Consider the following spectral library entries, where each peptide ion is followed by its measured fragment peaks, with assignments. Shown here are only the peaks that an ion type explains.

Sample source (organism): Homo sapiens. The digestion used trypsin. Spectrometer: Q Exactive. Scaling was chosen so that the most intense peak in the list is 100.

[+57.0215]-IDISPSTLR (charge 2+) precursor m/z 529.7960
{143.118, 100} [a1] {158.092, 1} [y1-NH3] {175.119, 10} [y1] {187.144, 2} [internal-TL-CO] {197.128, 1} [internal-TL-H2O]
{201.123, 4} [internal-IS] {215.139, 1} [internal-TL] {258.144, 11} [a2] {268.130, 1} [b2-H2O] {286.139, 34} [b2]
{316.150, 1} [internal-DIS] {371.229, 1} [a3] {399.223, 3} [b3] {476.281, 2} [y4] {486.258, 2} [b4]
{556.308, 4} [y5-NH3] {573.335, 19} [y5] {642.357, 2} [y6-H2O] {643.341, 2} [y6-NH3] {660.366, 27} [y6]
{755.435, 2} [y7-H2O] {773.450, 30} [y7] {870.462, 1} [y8-H2O] {888.477, 26} [y8]
Confidence in the match: 0.85